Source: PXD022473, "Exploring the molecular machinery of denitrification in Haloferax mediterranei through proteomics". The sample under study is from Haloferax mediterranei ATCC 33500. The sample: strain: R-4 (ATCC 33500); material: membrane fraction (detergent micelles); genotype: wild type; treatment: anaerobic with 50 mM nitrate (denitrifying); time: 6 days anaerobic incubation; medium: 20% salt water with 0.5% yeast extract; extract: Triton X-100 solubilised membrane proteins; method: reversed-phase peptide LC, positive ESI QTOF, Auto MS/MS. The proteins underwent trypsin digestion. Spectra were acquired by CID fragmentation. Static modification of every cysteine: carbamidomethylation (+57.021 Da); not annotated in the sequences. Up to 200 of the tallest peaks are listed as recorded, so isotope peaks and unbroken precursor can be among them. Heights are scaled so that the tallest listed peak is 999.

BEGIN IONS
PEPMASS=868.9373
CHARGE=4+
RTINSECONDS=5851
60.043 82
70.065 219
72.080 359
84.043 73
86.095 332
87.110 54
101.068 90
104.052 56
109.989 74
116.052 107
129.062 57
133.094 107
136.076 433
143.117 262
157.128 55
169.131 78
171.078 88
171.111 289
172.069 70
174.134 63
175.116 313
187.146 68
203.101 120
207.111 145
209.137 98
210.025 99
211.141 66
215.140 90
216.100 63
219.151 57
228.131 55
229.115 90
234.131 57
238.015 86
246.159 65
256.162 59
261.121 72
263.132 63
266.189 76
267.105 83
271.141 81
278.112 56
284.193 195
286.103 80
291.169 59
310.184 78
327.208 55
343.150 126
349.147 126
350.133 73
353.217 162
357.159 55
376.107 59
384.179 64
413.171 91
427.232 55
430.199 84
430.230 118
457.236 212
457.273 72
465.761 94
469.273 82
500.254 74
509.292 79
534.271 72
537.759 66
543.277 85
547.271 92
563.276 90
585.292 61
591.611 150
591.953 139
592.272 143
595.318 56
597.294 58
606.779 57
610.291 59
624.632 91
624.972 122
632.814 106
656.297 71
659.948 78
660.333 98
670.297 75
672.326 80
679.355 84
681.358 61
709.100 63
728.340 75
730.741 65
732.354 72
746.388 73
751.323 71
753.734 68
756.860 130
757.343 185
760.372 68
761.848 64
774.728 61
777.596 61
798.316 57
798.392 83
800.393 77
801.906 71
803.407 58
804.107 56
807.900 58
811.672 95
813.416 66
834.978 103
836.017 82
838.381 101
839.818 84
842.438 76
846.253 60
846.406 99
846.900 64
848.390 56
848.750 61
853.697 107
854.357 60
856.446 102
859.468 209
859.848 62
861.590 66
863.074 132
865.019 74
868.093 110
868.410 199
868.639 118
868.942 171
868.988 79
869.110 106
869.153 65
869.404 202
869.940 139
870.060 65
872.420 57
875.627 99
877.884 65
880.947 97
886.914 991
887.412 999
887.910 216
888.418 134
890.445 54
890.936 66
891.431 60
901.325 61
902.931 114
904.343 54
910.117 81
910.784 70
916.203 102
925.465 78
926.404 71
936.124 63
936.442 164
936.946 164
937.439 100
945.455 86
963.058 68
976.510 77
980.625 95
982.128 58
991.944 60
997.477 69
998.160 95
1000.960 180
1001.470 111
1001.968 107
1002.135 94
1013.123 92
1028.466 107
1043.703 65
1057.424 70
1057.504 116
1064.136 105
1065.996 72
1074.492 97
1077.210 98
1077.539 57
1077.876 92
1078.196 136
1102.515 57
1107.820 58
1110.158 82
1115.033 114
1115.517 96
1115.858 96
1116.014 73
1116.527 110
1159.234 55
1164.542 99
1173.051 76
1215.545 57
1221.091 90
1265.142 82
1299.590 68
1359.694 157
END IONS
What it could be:
1. AVLNANYLASQVDLEVPYGPFHHEFAATAGDR | confident
Chemical formula: C157H230N42O48
Calculated monoisotopic mass: 3471.6848 Da
Mass error: +10.2 ppm
Share of listed intensity explained: 38%
Backbone bonds with an ion: 17 of 31
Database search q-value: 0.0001
Protein: glycine dehydrogenase (aminomethyl-transferring) (gcvP, I3R782)
Position in protein: 350-381
Species: Haloferax mediterranei
Precursor neutral mass: 3471.720 Da
Residues whose order the peaks leave open: A1-V2, N4-A5, N6-Y7, S10-Q11, P20-H22, H23-D31
Interpreted peaks: immonium S = 60.043; immonium P = 70.065; immonium V = 72.080; immonium E-H2O = 84.043; immonium L/I = 86.095; immonium Y = 136.076; a2 = 143.117; b2 = 171.111; y1 = 175.116; internal-PY = 261.121; b3-H2O = 266.189; internal-NY = 278.112; b3 = 284.193; internal-ANY = 349.147; b5 = 469.273; y10 2+ = 537.759; y16 3+ = 591.611; y17 3+ = 624.632; y17 3+ isotope = 624.972; y13 2+ = 728.340; b7 = 746.388; y14 2+ = 756.860; y15 2+ = 838.381; b8-NH3 = 842.438; y23 3+ = 848.390; b8 = 859.468; y16 2+ = 886.914; y16 2+ isotope = 887.412; y16 2+ 2nd isotope = 887.910; y16 2+ 3rd isotope = 888.418; y17 2+ = 936.442; y17 2+ isotope = 936.946; y17 2+ 2nd isotope = 937.439; y18-H2O 2+ = 991.944; y18 2+ = 1000.960; y18 2+ isotope = 1001.470; y18 2+ 2nd isotope = 1001.968; y27 3+ = 1002.135; y19 2+ = 1057.504; y10 = 1074.492; y20 2+ = 1115.033; y21 2+ = 1164.542; b13 = 1359.694